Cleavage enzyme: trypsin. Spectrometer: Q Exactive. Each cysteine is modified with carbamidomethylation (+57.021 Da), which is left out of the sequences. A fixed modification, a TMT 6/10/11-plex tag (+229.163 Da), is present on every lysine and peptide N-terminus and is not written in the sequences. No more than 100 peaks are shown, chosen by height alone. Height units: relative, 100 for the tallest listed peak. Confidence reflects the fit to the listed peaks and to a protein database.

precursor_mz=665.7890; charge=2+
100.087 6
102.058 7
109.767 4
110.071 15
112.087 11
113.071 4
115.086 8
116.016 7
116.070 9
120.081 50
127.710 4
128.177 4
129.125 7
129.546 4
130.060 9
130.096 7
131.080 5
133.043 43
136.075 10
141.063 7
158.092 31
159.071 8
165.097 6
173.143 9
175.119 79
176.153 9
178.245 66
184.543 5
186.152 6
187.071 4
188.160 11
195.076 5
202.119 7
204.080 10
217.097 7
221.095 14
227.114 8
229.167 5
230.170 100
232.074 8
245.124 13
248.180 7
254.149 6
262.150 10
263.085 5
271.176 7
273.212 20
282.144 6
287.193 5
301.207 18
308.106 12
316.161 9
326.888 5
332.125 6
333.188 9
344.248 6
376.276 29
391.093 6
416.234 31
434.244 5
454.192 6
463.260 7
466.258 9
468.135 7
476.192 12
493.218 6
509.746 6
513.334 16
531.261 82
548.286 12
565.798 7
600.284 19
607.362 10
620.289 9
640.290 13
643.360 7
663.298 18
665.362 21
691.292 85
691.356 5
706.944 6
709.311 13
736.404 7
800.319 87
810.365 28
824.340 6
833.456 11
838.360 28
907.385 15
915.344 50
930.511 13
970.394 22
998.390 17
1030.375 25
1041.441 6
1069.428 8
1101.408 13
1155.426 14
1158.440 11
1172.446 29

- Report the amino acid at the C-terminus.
  Arginine, written R.

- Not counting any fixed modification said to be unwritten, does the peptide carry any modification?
  No reportable modification.

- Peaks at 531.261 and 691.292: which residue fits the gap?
  Taking the difference yields 160.031, in agreement with cysteine (C) with carbamidomethylation, residue mass 160.031.

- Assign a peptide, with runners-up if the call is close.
  ADDCFCASR
Est. probability: 0.99

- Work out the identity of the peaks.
  y1 +R 175.119; y2 +S 262.150; y3 +A 333.188; y4 +C 493.218; y5 +F 640.290; y6 +C 800.319; y7 +D 915.344; y8 +D 1030.375; b1 +A 301.207; b2 +D 416.234; b3 +D 531.261; b4 +C 691.292; b5 +F 838.360; b6 +C 998.390; b7 +A 1069.428; y1-NH3 158.092; y2-NH3 245.124; y3-NH3 316.161; y4-NH3 476.192; a1 273.212; a4 663.298; a5 810.365; a6 970.394; internal CA-CO 204.080; internal CA 232.074; internal CF 308.106; internal DDC 391.093; internal CFC 468.135; immonium R-NH3 112.087; immonium F 120.081; immonium C(cam) 133.043; tag ion 230.170; reporter 129.125

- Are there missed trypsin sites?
  No missed sites.